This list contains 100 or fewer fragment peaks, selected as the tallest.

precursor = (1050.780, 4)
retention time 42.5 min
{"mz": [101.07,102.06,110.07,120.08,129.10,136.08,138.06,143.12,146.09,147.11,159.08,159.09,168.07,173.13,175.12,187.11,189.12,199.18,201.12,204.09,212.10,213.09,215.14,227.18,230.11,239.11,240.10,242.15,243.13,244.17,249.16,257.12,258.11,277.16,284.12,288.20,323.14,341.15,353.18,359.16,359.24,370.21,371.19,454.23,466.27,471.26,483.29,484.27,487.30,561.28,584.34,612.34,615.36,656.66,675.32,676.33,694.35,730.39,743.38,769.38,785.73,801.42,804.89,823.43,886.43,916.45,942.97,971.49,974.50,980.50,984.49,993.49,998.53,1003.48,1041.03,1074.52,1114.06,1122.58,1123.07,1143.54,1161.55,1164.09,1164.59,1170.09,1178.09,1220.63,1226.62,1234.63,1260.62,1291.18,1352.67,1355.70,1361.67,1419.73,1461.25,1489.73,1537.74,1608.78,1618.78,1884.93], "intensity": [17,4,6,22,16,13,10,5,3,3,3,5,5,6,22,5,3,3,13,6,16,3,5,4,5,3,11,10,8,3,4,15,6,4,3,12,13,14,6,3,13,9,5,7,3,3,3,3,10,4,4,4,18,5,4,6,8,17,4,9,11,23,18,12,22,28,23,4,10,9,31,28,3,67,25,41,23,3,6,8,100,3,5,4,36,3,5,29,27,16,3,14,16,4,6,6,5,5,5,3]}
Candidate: YIFHNFMERLWAYLTIQQLLEQTVSASDADQQALR with an M+1 precursor - fairly confident
PTMs: none; Elemental formula: C190H288N50O56S; Monoisotopic mass: 4198.0946 Da; Explained intensity: 86%; Bond coverage: 27 of 34; Measured neutral mass: 4199.091 Da (M+1 peak); Order taken from the database: Y1-I2, F3-H4, F6-L10, I16-Q17
Annotated peaks:
* 1161.55 = y11
* 1003.48 = y9
* 1074.52 = y10
* 1178.09 = b18^2+
* 984.49 = b15-18^2+
* 1234.63 = b19^2+
* 916.45 = y8
* 993.49 = b15^2+
* 1260.62 = y12
* 1041.03 = b16-18^2+
* 1114.06 = b17^2+
* 942.97 = b14^2+
* 801.42 = y7
* 886.43 = b13^2+
* 120.08 = Imm-F
* 175.12 = y1
* 804.89 = b12^2+
* 615.36 = y5
* 101.07 = Imm-Q
* 730.39 = y6
* 1361.67 = y13
* 1291.18 = b20^2+
* 212.10 = int. QT-18
* 257.12 = int. QQ
* 341.15 = int. EQT-18
* 1355.70 = b21^2+
* 201.12 = int. TV
* 136.08 = Imm-Y
* 359.24 = y3
* 823.43 = b19^3+
* 288.20 = y2
* 785.73 = b18^3+
* 240.10 = int. EQ-18
* 487.30 = y4
* 242.15 = int. IQ
* 370.21 = int. IQQ
* 769.38 = b11^2+
* 980.50 = b23^3+
* 243.13 = int. LE
* 1143.54 = y11-18
* 1461.25 = b23-18^2+
* 676.33 = b10^2+
* 258.11 = int. EQ
* 173.13 = int. TV-28
* 353.18 = int. LEQ-18
* 110.07 = Imm-H
* 1489.73 = y14
* 1618.78 = y15
* 230.11 = int. QT
* 159.09 = Imm-W
* 215.14 = int. LT
* 187.11 = int. VS
* 1608.78 = b12
* 371.19 = int. LEQ
* 1537.74 = b11
* 249.16 = a2
* 277.16 = b2
* 227.18 = int. LL
* 561.28 = b4
* 102.06 = Imm-E
* 675.32 = b5
* 1419.73 = b22^2+
* 359.16 = int. EQT
* 1884.93 = b14
* 471.26 = int. TIQQ
* 159.08 = int. SA
* 199.18 = int. LL-28
* 483.29 = int. IQQL

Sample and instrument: Sample from Homo sapiens. Peptides were generated by digestion with trypsin. Fragment ions were generated by HCD.